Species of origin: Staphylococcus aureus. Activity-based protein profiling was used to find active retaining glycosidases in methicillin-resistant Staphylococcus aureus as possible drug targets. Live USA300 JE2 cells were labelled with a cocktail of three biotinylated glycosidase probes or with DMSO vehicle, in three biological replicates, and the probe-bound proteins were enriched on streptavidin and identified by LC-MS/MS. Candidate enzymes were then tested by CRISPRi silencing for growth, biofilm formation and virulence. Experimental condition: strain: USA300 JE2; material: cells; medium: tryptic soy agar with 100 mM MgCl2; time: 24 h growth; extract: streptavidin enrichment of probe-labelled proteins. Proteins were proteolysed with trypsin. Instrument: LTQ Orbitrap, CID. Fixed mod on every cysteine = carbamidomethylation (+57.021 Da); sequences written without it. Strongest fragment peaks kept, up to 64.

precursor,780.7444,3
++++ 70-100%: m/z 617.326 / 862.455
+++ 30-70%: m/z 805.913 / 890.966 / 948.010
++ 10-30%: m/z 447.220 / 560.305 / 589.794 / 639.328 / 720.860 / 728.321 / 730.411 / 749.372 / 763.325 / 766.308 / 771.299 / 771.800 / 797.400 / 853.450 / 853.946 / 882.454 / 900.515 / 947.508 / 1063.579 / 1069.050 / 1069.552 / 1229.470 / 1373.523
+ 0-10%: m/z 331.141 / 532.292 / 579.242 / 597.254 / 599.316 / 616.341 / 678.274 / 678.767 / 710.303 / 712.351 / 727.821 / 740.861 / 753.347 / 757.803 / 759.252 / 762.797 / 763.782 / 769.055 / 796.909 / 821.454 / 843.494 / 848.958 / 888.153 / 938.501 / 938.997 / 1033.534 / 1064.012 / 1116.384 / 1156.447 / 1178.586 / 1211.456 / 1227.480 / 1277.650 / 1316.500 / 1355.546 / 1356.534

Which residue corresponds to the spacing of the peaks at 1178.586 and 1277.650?
Delta = 99.064; match: valine (V) (residue mass 99.068).

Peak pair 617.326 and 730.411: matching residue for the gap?
A gap of 113.085 fits leucine or isoleucine (L/I), residue mass 113.084.

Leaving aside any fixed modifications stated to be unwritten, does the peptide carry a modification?
Yes; deamidation on N18.

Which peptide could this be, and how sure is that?
HINITLENNEVYGLLGIN[Deamidated]GAGK
Conf.: fairly high

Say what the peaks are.
447.220 [y5]; 532.292 [y11^2]; 560.305 [y6]; 589.794 [b10^2]; 617.326 [y7]; 639.328 [b11^2]; 712.351 [b12-NH3^2]; 720.860 [b12^2]; 730.411 [y8]; 740.861 [b13-NH3^2]; 749.372 [b13^2]; 796.909 [b14-H2O^2]; 797.400 [b14-NH3^2]; 805.913 [b14^2]; 821.454 [b7]; 843.494 [y9]; 853.450 [b15-H2O^2]; 853.946 [b15-NH3^2]; 862.455 [b15^2]; 882.454 [b16-NH3^2]; 890.966 [b16^2]; 900.515 [y10]; 938.501 [b17-H2O^2]; 938.997 [b17-NH3^2]; 947.508 [b17^2]; 948.010 [b17^2 M+1]; 1033.534 [b19^2]; 1063.579 [y11]; 1069.050 [b20^2]; 1069.552 [b20^2 M+1]; 1178.586 [b10]; 1277.650 [b11]

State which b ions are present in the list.
b7, b10, b11, b12, b13, b14, b15, b16, b17, b19 and b20.